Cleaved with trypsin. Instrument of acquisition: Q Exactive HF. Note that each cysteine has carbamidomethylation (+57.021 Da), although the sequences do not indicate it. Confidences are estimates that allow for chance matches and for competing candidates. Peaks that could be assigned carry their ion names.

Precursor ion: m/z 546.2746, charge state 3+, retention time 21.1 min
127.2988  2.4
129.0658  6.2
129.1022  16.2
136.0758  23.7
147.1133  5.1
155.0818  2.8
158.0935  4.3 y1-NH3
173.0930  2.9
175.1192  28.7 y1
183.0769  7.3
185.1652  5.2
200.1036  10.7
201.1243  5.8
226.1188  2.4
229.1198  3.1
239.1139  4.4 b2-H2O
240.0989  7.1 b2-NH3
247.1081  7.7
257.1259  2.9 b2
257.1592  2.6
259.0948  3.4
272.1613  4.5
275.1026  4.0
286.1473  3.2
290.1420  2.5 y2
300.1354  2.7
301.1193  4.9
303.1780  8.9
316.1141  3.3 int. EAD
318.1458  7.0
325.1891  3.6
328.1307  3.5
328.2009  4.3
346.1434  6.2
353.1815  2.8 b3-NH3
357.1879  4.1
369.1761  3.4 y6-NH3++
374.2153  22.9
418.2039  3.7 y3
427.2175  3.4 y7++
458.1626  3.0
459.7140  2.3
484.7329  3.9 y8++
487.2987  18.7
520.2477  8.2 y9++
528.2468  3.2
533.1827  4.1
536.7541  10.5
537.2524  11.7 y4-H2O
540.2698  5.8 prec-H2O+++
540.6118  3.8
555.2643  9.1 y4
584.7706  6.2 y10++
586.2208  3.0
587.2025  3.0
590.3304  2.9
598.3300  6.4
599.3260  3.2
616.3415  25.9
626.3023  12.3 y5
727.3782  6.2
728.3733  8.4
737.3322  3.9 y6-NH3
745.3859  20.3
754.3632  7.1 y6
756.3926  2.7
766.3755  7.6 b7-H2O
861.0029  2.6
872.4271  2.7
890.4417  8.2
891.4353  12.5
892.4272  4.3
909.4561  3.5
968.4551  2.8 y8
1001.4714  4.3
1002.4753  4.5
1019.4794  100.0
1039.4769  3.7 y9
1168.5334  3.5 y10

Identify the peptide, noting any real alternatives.
QQLVEADVQAHQDR (confidence 0.99)

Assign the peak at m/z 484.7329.
The identity of the m/z 484.7329 peak is y8++: the last 8 residues (DVQAHQDR), charge 2+.

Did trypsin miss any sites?
Zero.